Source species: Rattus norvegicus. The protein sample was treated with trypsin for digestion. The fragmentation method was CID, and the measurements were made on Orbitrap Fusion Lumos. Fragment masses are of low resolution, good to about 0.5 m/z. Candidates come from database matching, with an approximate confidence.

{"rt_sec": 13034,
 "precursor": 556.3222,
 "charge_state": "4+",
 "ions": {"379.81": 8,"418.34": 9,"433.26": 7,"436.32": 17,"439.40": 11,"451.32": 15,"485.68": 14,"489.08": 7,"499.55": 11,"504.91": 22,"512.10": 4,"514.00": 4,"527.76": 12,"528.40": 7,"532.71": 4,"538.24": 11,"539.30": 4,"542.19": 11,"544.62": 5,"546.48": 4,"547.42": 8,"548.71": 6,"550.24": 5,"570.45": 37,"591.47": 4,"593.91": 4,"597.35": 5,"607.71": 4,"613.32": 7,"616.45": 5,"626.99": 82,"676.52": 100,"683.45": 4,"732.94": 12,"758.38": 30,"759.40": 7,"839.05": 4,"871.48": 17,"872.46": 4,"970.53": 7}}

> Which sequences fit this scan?
[TMT6plex]-LLGNMIVIMMGHHLGK[TMT6plex] (firm, 99%)

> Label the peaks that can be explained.
418.34 [y9^3]; 433.26 [y2]; 436.32 [b6^2]; 439.40 [y6^2]; 451.32 [y10^3]; 504.91 [y7^2]; 528.40 [y3-H2O]; 542.19 [b8^2]; 546.48 [y3]; 570.45 [y8^2]; 626.99 [y9^2]; 676.52 [y10^2]; 683.45 [y4]; 732.94 [y11^2]; 758.38 [b5]; 759.40 [b5 iso1]; 839.05 [b13^2]; 871.48 [b6]; 872.46 [b6 iso1]; 970.53 [b7]

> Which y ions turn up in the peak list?
y2, y3, y4, y6, y7, y8, y9, y10 and y11.

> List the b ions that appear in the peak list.
b5, b6, b7, b8 and b13.

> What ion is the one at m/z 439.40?
The peak at m/z 439.40 belongs to y6^2, i.e. the last 6 residues (GHHLGK), charge 2+.